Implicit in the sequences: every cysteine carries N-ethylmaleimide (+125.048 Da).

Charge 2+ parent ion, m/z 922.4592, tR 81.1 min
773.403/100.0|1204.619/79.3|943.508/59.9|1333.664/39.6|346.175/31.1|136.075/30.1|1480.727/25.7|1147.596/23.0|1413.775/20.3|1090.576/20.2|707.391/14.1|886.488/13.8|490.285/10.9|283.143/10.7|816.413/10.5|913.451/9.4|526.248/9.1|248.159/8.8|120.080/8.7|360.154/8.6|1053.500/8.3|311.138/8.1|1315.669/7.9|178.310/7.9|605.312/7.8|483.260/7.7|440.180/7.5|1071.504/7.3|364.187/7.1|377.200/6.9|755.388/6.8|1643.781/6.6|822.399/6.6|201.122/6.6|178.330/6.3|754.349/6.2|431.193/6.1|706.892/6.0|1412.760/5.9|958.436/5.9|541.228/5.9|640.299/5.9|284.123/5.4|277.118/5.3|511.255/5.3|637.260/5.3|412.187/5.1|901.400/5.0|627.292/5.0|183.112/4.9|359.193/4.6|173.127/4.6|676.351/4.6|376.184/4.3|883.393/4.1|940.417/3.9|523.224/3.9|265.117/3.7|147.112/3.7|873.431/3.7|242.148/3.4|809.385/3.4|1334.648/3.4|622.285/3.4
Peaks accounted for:
ion	m/z
y1	147.11
y2	248.16
y3	377.20
y4	490.29
y5	605.31
y6	676.35
y7	773.40
y8	886.49
y9	943.51
y10	1090.58
y11	1147.60
y12	1204.62
y13	1333.66
y14	1480.73
y15	1643.78
y15^2	822.40
b2	201.12
b3	364.19
b4	511.26
b5	640.30
b7	754.35
b8	901.40
b9	958.44
b10	1071.50
y3-H2O	359.19
y7-H2O	755.39
y13-H2O	1315.67
b2-H2O	183.11
b3-H2O	346.18
b5-H2O	622.29
b8-H2O	883.39
b9-H2O	940.42
b10-H2O	1053.50
a2	173.13
a4	483.26
p-H2O^2	913.45
int(TY)	265.12
int(FE)	277.12
int(YF-CO)	283.14
int(PAD)	284.12
int(YF)	311.14
int(TYF)	412.19
int(YFE)	440.18
int(PADLE)	526.25
int(TYFE)	541.23
immonium F	120.08
immonium Y	136.08
Likeliest peptide: VTYFEGGFGLPADLETK
Confidence: 0.99
Mods: none
Formula: C86H126N18O27
Error: -0.1 ppm
Explained intensity: 85%
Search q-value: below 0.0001
Observed mass: 1842.904 Da
Order not shown by the fragments: V1-T2

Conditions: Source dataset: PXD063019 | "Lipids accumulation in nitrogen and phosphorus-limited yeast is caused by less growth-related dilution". Species listed for the study: Yarrowia lipolytica and Rhodotorula toruloides. Conditions of this sample: strain: IFO0880; material: cells; method: label-free data-dependent acquisition, Orbitrap Fusion Lumos. Proteolysis: trypsin. Fragment ions were generated by HCD.